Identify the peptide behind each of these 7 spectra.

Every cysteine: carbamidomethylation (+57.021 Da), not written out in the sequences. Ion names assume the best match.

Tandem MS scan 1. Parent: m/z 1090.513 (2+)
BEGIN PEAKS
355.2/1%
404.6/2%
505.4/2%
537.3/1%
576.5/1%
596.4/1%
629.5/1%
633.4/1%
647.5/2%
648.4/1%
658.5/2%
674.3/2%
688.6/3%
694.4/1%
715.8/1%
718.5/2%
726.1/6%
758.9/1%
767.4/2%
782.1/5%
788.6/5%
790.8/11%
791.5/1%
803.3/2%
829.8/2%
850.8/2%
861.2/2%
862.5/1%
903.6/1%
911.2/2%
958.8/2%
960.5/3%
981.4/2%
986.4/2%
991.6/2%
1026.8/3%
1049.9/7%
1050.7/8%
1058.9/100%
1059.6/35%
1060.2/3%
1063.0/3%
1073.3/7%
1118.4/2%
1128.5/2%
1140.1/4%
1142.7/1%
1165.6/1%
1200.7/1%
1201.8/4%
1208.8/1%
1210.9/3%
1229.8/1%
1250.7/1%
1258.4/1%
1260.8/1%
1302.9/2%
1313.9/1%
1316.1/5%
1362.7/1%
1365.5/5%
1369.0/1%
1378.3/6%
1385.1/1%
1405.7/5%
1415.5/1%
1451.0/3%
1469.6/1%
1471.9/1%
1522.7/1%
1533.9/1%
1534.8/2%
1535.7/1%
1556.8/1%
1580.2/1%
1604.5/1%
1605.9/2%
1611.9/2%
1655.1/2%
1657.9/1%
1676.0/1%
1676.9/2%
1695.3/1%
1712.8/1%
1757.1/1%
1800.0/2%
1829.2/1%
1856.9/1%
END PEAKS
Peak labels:
505.4 y5
647.5 y7
726.1 y13^2+
790.8 y14^2+
1676.9 y15-H2O
648.4 y7 isotope
Peptide call: [-17.0265]-QNM[+15.9949]LDEIEREFEAATSGLK
Confidence in the match: 90%

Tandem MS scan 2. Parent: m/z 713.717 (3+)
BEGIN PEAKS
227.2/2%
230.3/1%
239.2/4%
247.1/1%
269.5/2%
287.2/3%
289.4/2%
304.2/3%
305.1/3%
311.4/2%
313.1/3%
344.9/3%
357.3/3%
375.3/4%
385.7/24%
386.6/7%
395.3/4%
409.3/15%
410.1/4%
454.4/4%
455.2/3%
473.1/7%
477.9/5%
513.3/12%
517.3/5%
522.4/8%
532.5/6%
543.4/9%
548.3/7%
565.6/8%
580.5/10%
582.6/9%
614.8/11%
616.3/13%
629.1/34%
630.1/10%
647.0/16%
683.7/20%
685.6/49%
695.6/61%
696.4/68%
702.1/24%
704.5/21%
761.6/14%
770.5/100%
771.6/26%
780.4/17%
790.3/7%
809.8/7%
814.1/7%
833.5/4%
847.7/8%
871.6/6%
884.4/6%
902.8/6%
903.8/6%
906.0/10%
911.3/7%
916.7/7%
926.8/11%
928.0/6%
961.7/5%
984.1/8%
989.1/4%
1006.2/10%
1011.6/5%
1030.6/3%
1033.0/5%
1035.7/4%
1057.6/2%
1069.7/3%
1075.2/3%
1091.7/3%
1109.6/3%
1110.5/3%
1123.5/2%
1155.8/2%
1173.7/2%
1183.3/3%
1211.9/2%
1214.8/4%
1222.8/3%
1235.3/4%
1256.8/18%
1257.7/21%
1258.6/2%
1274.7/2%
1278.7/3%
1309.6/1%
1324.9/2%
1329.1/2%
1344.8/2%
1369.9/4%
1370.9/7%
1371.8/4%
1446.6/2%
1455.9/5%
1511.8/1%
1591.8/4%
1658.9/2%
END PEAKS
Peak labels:
616.3 y5
770.5 y7
385.7 y7^2+
1030.6 y9
565.6 y10^2+
647.0 y11^2+
695.6 y12^2+
522.4 b5
1109.6 b11
1256.8 b12
629.1 b12^2+
1369.9 b13
685.6 b13^2+
771.6 y7 isotope
Peptide call: GVAFFGNGPYVFLPGIQISR
Confidence in the match: 99%

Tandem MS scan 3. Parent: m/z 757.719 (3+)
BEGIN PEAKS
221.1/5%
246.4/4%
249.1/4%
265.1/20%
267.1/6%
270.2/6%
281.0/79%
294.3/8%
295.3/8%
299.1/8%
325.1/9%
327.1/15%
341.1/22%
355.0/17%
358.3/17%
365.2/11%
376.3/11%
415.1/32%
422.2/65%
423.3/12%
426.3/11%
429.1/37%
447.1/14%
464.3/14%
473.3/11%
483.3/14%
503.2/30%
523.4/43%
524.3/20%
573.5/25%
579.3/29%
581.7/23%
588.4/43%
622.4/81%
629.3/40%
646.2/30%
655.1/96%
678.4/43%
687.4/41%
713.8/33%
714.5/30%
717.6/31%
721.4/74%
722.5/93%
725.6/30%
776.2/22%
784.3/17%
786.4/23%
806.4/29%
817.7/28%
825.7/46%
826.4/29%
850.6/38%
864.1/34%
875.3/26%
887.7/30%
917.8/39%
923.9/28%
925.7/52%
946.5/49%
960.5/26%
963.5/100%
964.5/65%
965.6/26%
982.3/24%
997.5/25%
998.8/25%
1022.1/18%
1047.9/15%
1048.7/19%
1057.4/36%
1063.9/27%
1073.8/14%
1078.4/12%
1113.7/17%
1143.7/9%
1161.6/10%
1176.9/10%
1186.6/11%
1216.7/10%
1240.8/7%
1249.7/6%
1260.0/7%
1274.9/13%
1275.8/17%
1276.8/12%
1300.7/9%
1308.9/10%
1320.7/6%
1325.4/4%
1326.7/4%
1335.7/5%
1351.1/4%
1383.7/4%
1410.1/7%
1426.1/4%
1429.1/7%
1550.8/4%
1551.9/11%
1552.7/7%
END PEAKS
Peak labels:
365.2 y3
422.2 y4
523.4 y5
622.4 y6
721.4 y7
850.6 y8
997.5 y9
1308.9 y12
655.1 y12^2+
963.5 b8
1161.6 b10
581.7 b10^2+
1550.8 b13
776.2 b13^2+
825.7 b14^2+
925.7 b16^2+
358.3 b3-NH3
946.5 b8-NH3
875.3 b15^2+ or y16^2+
423.3 y4 isotope
524.3 y5 isotope
964.5 b8 isotope
Peptide call: LFNM[+15.9949]INDVPTIFEVVTGM[+15.9949]AK
Confidence in the match: 99%

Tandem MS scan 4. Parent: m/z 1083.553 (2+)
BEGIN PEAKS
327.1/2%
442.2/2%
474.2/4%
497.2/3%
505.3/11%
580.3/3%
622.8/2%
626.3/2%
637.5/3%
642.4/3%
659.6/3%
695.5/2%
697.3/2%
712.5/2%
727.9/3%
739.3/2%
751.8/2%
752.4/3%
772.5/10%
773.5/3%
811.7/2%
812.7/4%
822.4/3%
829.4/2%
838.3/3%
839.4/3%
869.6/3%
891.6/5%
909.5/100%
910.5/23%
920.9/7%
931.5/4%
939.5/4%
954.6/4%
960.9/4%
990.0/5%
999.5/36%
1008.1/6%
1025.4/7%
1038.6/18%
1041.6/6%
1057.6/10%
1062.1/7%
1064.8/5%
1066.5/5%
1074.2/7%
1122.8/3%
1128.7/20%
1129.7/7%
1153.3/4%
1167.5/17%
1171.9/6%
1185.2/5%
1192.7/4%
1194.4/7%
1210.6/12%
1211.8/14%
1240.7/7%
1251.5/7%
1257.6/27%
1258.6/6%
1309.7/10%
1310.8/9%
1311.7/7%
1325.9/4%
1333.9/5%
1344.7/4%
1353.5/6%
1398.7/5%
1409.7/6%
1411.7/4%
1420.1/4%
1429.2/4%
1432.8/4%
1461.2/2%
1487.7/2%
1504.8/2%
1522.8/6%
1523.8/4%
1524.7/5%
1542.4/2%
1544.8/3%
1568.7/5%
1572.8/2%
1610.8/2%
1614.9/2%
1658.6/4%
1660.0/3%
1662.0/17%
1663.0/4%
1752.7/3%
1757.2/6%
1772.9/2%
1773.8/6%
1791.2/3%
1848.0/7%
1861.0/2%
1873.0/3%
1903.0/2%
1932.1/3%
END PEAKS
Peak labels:
505.3 y4
909.5 y8
1038.6 y9
1167.5 y10
327.1 b4
474.2 b5
772.5 b8
999.5 b10
1128.7 b11
1257.6 b12
1662.0 b16
1848.0 b17
697.3 y6-H2O
642.4 b7-NH3
869.6 b9-NH3
1240.7 b12-NH3
773.5 b8 isotope
910.5 y8 isotope
1129.7 b11 isotope
1258.6 b12 isotope
1663.0 b16 isotope
Peptide call: [+42.0106]-AAAAFGQLNLEEPPPIWGSR
Confidence in the match: 98%

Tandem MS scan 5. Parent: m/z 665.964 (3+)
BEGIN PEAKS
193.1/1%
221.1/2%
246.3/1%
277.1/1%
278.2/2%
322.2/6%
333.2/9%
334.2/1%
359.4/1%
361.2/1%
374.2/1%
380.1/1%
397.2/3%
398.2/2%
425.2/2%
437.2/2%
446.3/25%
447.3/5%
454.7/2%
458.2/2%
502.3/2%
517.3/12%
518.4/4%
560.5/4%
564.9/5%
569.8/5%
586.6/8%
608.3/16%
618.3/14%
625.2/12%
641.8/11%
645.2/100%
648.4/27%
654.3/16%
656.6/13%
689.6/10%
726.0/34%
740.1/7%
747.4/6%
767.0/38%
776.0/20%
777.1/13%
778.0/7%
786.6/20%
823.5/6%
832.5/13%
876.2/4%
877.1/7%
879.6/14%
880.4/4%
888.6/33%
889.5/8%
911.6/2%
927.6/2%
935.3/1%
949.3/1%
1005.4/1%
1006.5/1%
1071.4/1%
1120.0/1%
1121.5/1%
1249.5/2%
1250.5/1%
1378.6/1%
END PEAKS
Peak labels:
333.2 y3
446.3 y4
517.3 y5
618.3 y6
747.4 y7
560.5 y10^2+
641.8 y11^2+
786.6 y13^2+
888.6 y15^2+
221.1 b2
278.2 b3
1005.4 b8
625.2 b10^2+
689.6 b11^2+
740.1 b12^2+
776.0 b13^2+
832.5 b14^2+
876.2 b15^2+
911.6 b16^2+
879.6 y15-H2O^2+
767.0 b13-H2O^2+
823.5 b14-H2O^2+
397.2 a4
447.3 y4 isotope
518.4 y5 isotope
1006.5 b8 isotope
Peptide call: GYGFCEYKDEETALSAR
Confidence in the match: 99%

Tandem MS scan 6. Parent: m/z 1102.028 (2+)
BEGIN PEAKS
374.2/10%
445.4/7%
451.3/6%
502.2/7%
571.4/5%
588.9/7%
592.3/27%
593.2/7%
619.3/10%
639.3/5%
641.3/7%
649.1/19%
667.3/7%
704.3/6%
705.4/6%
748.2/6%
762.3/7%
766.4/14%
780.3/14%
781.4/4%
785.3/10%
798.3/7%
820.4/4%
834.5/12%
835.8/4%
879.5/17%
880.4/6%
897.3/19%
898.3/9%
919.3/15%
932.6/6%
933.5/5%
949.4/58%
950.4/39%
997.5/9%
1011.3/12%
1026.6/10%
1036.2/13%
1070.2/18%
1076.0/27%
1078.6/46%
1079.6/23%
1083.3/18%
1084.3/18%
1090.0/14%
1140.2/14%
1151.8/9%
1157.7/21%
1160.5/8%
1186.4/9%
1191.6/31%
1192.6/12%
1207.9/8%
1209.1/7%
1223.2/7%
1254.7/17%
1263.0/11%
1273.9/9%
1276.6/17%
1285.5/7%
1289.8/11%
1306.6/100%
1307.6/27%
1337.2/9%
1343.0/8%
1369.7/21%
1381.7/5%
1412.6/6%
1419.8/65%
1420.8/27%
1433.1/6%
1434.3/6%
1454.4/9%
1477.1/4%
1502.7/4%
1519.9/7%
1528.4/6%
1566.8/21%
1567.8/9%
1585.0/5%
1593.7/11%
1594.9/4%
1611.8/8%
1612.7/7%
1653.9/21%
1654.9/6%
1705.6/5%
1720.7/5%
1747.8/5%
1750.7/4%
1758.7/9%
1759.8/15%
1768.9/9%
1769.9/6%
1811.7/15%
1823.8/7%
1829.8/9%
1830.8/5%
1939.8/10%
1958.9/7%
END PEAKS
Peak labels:
374.2 y3
445.4 y4
592.3 y5
705.4 y6
834.5 y7
949.4 y8
1078.6 y9
1191.6 y10
1306.6 y11
1419.8 y12
1566.8 y13
1653.9 y14
1768.9 y15
897.3 b8
1254.7 b11
1369.7 b12
1611.8 b14
1758.7 b15
1829.8 b16
619.3 b6-H2O
766.4 b7-H2O
879.5 b8-H2O
1593.7 b14-H2O
1811.7 b16-H2O
1939.8 b17-H2O
593.2 y5 isotope
898.3 b8 isotope
950.4 y8 isotope
1079.6 y9 isotope
1192.6 y10 isotope
1307.6 y11 isotope
1420.8 y12 isotope
1567.8 y13 isotope
1612.7 b14 isotope
1654.9 y14 isotope
1769.9 y15 isotope
1830.8 b16 isotope
Peptide call: VSFTDSFLDLEDEIM[+15.9949]AQVK
Confidence in the match: 99%

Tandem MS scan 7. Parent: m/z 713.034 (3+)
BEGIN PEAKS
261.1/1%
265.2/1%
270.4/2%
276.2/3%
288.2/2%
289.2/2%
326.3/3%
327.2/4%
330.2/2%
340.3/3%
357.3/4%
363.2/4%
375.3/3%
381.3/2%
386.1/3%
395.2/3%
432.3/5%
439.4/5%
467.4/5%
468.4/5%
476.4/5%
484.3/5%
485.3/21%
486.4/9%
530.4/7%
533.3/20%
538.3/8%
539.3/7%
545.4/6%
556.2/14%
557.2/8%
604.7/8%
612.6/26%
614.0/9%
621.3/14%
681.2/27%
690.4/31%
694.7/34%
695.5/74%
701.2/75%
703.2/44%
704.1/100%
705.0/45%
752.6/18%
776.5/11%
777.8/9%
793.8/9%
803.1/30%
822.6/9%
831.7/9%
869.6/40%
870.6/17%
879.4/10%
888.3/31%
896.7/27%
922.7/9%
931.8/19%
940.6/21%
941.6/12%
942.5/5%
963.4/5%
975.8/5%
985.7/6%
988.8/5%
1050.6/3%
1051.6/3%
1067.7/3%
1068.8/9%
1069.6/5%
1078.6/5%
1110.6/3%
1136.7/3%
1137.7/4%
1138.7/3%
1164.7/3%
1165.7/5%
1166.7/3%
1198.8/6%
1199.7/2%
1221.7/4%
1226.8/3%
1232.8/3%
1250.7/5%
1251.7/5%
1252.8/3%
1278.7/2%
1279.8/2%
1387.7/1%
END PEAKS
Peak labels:
276.2 y2
363.2 y3
476.4 y4
533.3 y5
896.7 y8
869.6 b8
621.3 b12^2+
703.2 b13^2+
752.6 b14^2+
803.1 b15^2+
831.7 b16^2+
888.3 b17^2+
931.8 b18^2+
612.6 b12-H2O^2+
822.6 b16-H2O^2+
922.7 b18-H2O^2+
556.2 y10^2+ or b11-H2O^2+
870.6 b8 isotope
Peptide call: GRSEVENPGTTLYVTGLSTR
Confidence in the match: 99%

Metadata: Species of origin: Arabidopsis thaliana. Digestion enzyme: trypsin. Spectra from LTQ Orbitrap Velos. Fragment m/z values are accurate only to about 0.5.